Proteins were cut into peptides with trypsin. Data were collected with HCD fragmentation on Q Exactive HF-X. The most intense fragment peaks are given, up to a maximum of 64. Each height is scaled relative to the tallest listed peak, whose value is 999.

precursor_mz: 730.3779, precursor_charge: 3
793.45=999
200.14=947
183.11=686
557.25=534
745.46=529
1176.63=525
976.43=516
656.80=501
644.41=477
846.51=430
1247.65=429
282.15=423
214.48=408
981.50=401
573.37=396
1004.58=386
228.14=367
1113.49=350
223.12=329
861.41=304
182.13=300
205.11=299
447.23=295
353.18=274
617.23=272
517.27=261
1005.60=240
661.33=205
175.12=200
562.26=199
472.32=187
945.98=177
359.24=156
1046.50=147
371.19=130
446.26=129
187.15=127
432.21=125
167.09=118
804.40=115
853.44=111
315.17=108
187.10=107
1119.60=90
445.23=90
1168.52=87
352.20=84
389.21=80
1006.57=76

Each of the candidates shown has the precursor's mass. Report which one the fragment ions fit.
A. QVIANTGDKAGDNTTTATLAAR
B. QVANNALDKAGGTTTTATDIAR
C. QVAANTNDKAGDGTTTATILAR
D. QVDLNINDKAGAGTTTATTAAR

The answer is QVAANTNDKAGDGTTTATILAR, option C. Matches among the b and y ions: 3 for A, 5 for B, 15 for C and 4 for D.

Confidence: 99%
Ions assigned:
- 175.12: y1
- 200.14: a2
- 228.14: b2
- 282.15: b3-NH3
- 315.17: int(DKA)
- 352.20: b4-H2O
- 353.18: b4-NH3
- 359.24: y3
- 472.32: y4
- 573.37: y5
- 644.41: y6
- 745.46: y7
- 846.51: y8
- 853.44: y17²⁺
- 945.98: y19²⁺
- 981.50: y20²⁺
- 1004.58: y10
- 1119.60: y11
- 1168.52: b12-NH3
- 1176.63: y12
- 1247.65: y13